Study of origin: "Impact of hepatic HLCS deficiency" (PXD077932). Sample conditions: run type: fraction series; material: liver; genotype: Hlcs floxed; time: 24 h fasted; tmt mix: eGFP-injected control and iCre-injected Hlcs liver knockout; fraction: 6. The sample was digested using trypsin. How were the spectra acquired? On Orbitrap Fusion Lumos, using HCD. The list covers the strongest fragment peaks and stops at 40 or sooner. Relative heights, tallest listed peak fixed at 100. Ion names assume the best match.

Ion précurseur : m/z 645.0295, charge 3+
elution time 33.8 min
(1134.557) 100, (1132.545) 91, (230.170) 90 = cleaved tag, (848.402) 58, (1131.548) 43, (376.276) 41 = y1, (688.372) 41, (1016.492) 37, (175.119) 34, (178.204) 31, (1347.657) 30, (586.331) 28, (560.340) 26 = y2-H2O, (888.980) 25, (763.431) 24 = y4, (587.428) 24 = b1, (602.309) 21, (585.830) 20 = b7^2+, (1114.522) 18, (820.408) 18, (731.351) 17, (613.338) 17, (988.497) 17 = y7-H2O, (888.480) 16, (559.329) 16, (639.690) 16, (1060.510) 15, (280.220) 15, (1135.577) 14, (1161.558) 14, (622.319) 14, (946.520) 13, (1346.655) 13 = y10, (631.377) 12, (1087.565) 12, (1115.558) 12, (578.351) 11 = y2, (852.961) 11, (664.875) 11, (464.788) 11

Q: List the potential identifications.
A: [TMT6plex]-K[TMT6plex]PNEGADGQW[Oxidation]K[TMT6plex] (highly likely)

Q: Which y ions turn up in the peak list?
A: y1, y2, y4 and y10.

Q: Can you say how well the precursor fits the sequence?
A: The calculated m/z equals 645.0297; accordingly, the error equals -0.4 ppm.

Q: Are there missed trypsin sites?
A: There are none.